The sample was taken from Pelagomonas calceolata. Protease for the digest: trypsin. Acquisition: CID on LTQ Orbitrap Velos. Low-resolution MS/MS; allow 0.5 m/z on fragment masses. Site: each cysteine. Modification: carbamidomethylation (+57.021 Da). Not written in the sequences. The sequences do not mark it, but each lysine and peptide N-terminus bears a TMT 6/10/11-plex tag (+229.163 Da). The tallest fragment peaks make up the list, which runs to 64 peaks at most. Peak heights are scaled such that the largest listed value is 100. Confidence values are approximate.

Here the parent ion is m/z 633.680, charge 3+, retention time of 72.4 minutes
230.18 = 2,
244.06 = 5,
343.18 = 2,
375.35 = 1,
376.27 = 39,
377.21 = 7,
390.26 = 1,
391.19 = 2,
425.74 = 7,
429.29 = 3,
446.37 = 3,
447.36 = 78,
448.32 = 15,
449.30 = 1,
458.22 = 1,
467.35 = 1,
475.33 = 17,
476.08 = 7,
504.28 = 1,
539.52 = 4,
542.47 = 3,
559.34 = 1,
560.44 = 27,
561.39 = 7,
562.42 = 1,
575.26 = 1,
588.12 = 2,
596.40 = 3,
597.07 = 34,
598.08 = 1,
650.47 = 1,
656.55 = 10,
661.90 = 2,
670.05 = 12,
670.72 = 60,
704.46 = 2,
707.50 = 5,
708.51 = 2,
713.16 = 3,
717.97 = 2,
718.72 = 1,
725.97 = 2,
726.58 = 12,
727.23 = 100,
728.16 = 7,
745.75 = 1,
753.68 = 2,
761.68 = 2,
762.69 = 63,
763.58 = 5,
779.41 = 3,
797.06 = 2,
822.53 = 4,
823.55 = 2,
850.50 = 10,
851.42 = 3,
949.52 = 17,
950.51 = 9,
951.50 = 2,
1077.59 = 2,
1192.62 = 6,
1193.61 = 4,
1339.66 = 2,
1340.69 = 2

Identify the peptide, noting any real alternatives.
SGFEEAVQDFIAK (prob. 99%)

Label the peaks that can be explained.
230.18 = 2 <?>,
244.06 = 5 <?>,
343.18 = 2 <?>,
375.35 = 1 <?>,
376.27 = 39 <y1>,
377.21 = 7 <y1 iso1>,
390.26 = 1 <?>,
391.19 = 2 <?>,
425.74 = 7 <b6^2>,
429.29 = 3 <y2-18>,
446.37 = 3 <?>,
447.36 = 78 <y2>,
448.32 = 15 <y2 iso1>,
449.30 = 1 <?>,
458.22 = 1 <?>,
467.35 = 1 <?>,
475.33 = 17 <b7^2>,
476.08 = 7 <?>,
504.28 = 1 <?>,
539.52 = 4 <b8^2>,
542.47 = 3 <y3-18>,
559.34 = 1 <?>,
560.44 = 27 <y3>,
561.39 = 7 <y3 iso1>,
562.42 = 1 <?>,
575.26 = 1 <?>,
588.12 = 2 <?>,
596.40 = 3 <?>,
597.07 = 34 <b9^2>,
598.08 = 1 <?>,
650.47 = 1 <?>,
656.55 = 10 <?>,
661.90 = 2 <?>,
670.05 = 12 <?>,
670.72 = 60 <b10^2>,
704.46 = 2 <?>,
707.50 = 5 <y4>,
708.51 = 2 <y4 iso1>,
713.16 = 3 <?>,
717.97 = 2 <b11-18^2>,
718.72 = 1 <?>,
725.97 = 2 <?>,
726.58 = 12 <?>,
727.23 = 100 <b11^2>,
728.16 = 7 <?>,
745.75 = 1 <?>,
753.68 = 2 <?>,
761.68 = 2 <?>,
762.69 = 63 <b12^2>,
763.58 = 5 <?>,
779.41 = 3 <b5>,
797.06 = 2 <?>,
822.53 = 4 <y5>,
823.55 = 2 <y5 iso1>,
850.50 = 10 <b6>,
851.42 = 3 <b6 iso1>,
949.52 = 17 <b7>,
950.51 = 9 <?>,
951.50 = 2 <?>,
1077.59 = 2 <b8>,
1192.62 = 6 <b9>,
1193.61 = 4 <b9 iso1>,
1339.66 = 2 <b10>,
1340.69 = 2 <b10 iso1>